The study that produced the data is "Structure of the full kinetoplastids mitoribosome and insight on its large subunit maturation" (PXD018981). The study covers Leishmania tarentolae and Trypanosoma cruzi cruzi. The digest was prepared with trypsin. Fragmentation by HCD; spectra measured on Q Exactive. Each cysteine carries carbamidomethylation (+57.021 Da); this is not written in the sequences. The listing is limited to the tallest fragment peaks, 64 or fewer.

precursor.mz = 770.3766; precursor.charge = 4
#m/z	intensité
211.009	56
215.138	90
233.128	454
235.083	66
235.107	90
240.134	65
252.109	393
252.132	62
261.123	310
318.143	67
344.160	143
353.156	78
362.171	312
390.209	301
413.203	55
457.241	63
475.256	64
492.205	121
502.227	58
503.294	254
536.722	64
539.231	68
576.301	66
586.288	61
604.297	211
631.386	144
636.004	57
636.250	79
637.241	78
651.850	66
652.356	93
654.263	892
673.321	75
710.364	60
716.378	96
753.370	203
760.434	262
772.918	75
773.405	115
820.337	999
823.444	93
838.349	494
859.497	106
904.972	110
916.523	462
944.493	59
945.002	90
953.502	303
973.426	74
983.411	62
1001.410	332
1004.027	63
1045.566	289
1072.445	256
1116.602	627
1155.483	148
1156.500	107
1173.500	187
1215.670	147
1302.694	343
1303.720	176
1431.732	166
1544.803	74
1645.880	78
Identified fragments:
b7-H2O	820.34
b5	654.26
y11	1116.60
b7	838.35
y9	916.52
internal PY-CO	233.13
b2	252.11
y13	1302.69
b8	1001.41
internal TPY	362.17
internal PY	261.12
y18 2+	953.50
y4	390.21
y10	1045.57
y7	760.43
b9	1072.45
y5	503.29
internal PYTLE	604.30
b10	1173.50
y14	1431.73
b10-H2O	1155.48
y12	1215.67
y6	631.39
internal TPY-H2O	344.16
b8-H2O 2+	492.21
y17 2+	904.97
y8	859.50
y14 2+	716.38
y16 2+	823.44
y13 2+ isotope	652.36
internal YA	235.11
y18-NH3 2+	945.00
internal TL	215.14
b5-H2O	636.25
y16	1645.88
b3	353.16
b5-NH3	637.24
y15 2+	772.92
b17-NH3 2+	973.43
y15	1544.80
b4	539.23
y13 2+	651.85
b2-NH3	235.08
b9 2+	536.72
internal PYTL	475.26
y19 2+	1004.03
b8-H2O	983.41
y18-H2O 2+	944.49
y18 3+	636.00
Peptide: HNTWDPSYATPYTLESVAEGVEKLGASR, 0.99
Mods: none; Molecular formula: C136H204N36O46; Cleavages seen: 22 of 27; Protein: Enoyl-CoA hydratase/isomerase domain-containing protein (LtaPh_3633800, A0A640KUU3); Residues: 553-580; Organism: Leishmania tarentolae; Neutral mass: 3077.477 Da; Residues the ladder does not order: H1-N2, P6-S7, G25-R28